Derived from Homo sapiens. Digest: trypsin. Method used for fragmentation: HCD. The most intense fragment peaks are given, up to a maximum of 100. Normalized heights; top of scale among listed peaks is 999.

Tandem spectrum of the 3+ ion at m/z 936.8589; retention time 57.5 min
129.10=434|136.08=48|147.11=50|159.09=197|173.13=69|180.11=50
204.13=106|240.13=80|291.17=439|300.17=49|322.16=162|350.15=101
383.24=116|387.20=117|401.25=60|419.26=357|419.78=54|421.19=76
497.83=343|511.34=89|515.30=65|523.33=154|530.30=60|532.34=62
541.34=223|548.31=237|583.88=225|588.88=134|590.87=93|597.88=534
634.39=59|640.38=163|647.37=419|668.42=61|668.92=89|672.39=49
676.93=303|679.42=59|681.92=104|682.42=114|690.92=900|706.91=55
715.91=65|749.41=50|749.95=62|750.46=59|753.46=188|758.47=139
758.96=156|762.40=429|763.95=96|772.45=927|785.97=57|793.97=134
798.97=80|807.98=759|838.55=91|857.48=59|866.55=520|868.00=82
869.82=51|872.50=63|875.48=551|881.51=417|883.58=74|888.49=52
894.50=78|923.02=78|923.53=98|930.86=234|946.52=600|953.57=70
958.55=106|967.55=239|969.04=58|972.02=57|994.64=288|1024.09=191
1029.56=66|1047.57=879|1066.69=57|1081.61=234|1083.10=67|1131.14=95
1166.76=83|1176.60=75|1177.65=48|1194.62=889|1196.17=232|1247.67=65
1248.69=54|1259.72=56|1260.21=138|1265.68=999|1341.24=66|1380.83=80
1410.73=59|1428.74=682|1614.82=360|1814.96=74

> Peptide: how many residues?
Its length is 24 residues.

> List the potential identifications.
[+42.0106]-ALRKELLKSIWYAFTALDVEKSGK [confident]

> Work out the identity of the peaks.
129.10 y1-H2O; 136.08 Imm-Y; 147.11 y1; 159.09 Imm-W; 204.13 y2; 291.17 y3; 322.16 int(WY-CO); 350.15 int(WY); 383.24 b3; 387.20 int(SIW); 401.25 y4-H2O; 419.26 y4; 421.19 int(WYA); 497.83 b8++; 511.34 b4; 515.30 int(KSIW); 530.30 y5-H2O; 532.34 b9-H2O++; 541.34 b9++; 548.31 y5; 588.88 b10-H2O++; 597.88 b10++; 640.38 b5; 647.37 y6; 681.92 b11-H2O++; 682.42 b11-H2O++ M+1; 690.92 b11++; 753.46 b6; 762.40 y7; 772.45 b12++; 798.97 b13-H2O++; 807.98 b13++; 838.55 a7; 857.48 y8-H2O; 866.55 b7; 872.50 b14-H2O++; 875.48 y8; 881.51 b14++; 923.02 b15-H2O++; 930.86 parent-H2O+++; 946.52 y9; 958.55 b16-H2O++; 967.55 b16++; 972.02 y17++; 994.64 b8; 1024.09 b17++; 1029.56 y10-H2O; 1047.57 y10; 1081.61 b18++; 1131.14 b19++; 1247.67 y12-H2O; 1259.72 b21++; 1260.21 b21++ M+1; 1265.68 y12; 1410.73 y13-H2O; 1428.74 y13; 1614.82 y14

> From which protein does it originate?
Differentially expressed in FDCP 6 homolog (DEF6, Q9H4E7), residues 2 to 25.

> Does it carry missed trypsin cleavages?
The missed-cleavage count is 4, with no cut after R3, K4, K8 and K21.

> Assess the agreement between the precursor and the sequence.
The error is -1.3 ppm relative to the theoretical m/z of 936.8601.